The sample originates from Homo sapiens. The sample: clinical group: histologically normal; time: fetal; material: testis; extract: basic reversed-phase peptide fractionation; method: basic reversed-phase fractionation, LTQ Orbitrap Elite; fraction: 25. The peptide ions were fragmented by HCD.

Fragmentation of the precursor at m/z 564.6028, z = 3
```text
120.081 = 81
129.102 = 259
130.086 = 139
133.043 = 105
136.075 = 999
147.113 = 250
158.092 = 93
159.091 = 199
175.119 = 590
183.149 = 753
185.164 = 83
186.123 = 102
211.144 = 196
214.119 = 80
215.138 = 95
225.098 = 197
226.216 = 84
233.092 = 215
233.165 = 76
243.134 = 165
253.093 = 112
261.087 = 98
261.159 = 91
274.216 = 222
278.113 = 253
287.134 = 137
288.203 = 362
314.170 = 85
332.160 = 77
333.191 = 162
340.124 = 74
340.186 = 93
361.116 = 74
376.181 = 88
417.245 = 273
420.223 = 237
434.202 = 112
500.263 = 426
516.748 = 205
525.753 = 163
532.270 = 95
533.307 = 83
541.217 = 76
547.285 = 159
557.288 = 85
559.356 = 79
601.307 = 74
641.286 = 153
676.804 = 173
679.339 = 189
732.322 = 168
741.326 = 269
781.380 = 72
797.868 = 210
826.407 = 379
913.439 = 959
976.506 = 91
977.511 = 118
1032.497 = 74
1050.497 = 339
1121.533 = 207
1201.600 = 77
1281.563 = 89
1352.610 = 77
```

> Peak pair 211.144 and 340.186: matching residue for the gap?
For a gap of 129.042, the match is glutamate (E), with residue mass 129.043.

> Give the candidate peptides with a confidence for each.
{"PLEAC(cam)AHSFFDELR": "firm, 99%"}

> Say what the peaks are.
913.439 [y7+], 183.149 [a2+], 175.119 [y1+], 826.407 [y6+], 288.203 [y2+], 1050.497 [y8+], 417.245 [y3+], 741.326 [y12++], 797.868 [y13++], 1121.533 [y9+], 516.748 [y8-H2O++], 225.098 [int(HS)], 211.144 [b2+], 679.339 [y5+], 676.804 [y11++], 732.322 [y12-H2O++], 243.134 [int(LE)], 525.753 [y8++], 641.286 [y10++], 133.043 [imm(C(cam))], 532.270 [y4+], 215.138 [int(LE-CO)], 158.092 [y1-NH3+], 340.186 [b3+], 1281.563 [y10+], 314.170 [int(LEA)], 120.081 [imm(F)], 1352.610 [y11+], 361.116 [int(EAC(cam))]

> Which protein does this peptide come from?
Glycogen synthase kinase-3 beta (GSK3B, P49841), residues 331 to 344 (not unique: other genes encoding it, 1).

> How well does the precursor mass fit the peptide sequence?
Compared with the calculated m/z (564.5997), the error amounts to +5.4 ppm.